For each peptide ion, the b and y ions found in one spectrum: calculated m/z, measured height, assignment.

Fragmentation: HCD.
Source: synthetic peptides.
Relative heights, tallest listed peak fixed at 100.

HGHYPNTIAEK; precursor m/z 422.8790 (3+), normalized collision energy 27
147.113; 37 [y1]
166.577; 7 [b3^2]
195.088; 24 [b2]
248.109; 19 [b4^2]
276.155; 13 [y2]
281.166; 1 [y5^2]
296.635; 7 [b5^2]
332.147; 83 [b3]
347.193; 42 [y3]
353.656; 37 [b6^2]
386.714; 100 [y7^2]
404.180; 49 [b7^2]
460.277; 24 [y4]
460.722; 19 [b8^2]
468.245; 12 [y8^2]
495.210; 84 [b4]
536.775; 1 [y9^2]
560.762; 4 [b10^2]
561.324; 34 [y5]
565.285; 4 [y10^2]
675.367; 40 [y6]
706.306; 5 [b6]
772.420; 51 [y7]
807.353; 10 [b7]
920.437; 2 [b8]
935.483; 2 [y8]
991.474; 2 [b9]

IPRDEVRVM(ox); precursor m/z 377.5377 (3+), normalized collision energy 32
166.053; 4 [y1]
265.122; 2 [y2]
421.223; 3 [y3]
433.746; 1 [b7^2]
460.735; 4 [y7^2]
482.272; 1 [b4]
509.261; 100 [y8^2]
520.291; 4 [y4]
611.315; 1 [b5]
649.334; 2 [y5]
764.361; 4 [y6]

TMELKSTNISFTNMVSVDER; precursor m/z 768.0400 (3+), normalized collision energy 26
175.119; 13 [y1]
233.095; 20 [b2]
304.162; 28 [y2]
362.138; 12 [b3]
419.188; 15 [y3]
518.257; 10 [y4]
605.289; 78 [y5]
677.340; 14 [b12^2]
704.357; 100 [y6]
734.361; 13 [b13^2]
756.362; 22 [y13^2]
791.397; 13 [b7]
799.881; 25 [b14^2]
835.398; 29 [y7]
905.440; 27 [b8]
914.449; 12 [y16^2]
949.441; 41 [y8]
1018.524; 21 [b9]
1035.512; 10 [y18^2]
1050.488; 38 [y9]
1105.556; 16 [b10]
1284.589; 9 [y11]

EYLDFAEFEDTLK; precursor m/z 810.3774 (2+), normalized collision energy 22
147.113; 12 [y1]
260.197; 8 [y2]
293.113; 96 [b2]
361.245; 10 [y3]
406.197; 25 [b3]
441.216; 1 [y7^2]
476.271; 23 [y4]
476.735; 1 [y8^2]
521.224; 27 [b4]
550.269; 7 [y9^2]
605.314; 25 [y5]
607.782; 5 [y10^2]
664.324; 29 [y11^2]
668.293; 21 [b5]
739.330; 18 [b6]
745.856; 7 [y12^2]
752.383; 66 [y6]
868.372; 9 [b7]
881.425; 75 [y7]
952.462; 100 [y8]
1015.441; 3 [b8]
1099.531; 48 [y9]
1144.483; 2 [b9]
1214.558; 64 [y10]
1259.510; 1 [b10]
1327.642; 35 [y11]
1360.558; 1 [b11]
1473.642; 1 [b12]
1490.705; 1 [y12]

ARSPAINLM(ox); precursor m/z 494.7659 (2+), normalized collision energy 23
166.053; 89 [y1]
228.146; 3 [b2]
279.137; 62 [y2]
298.679; 1 [b6^2]
315.178; 6 [b3]
355.701; 14 [b7^2]
393.180; 33 [y3]
412.243; 19 [b8^2]
483.267; 19 [b5]
506.264; 6 [y4]
577.301; 1 [y5]
596.352; 69 [b6]
674.354; 5 [y6]
710.394; 100 [b7]
761.386; 4 [y7]
823.478; 94 [b8]

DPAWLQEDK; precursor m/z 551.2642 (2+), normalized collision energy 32
147.113; 13 [y1]
213.087; 61 [b2]
262.140; 25 [y2]
284.124; 80 [b3]
391.182; 22 [y3]
409.706; 2 [y6^2]
470.203; 16 [b4]
493.751; 33 [y8^2]
519.241; 38 [y4]
583.287; 8 [b5]
632.325; 100 [y5]
711.346; 2 [b6]
818.404; 100 [y6]
840.389; 2 [b7]
889.441; 66 [y7]
986.494; 3 [y8]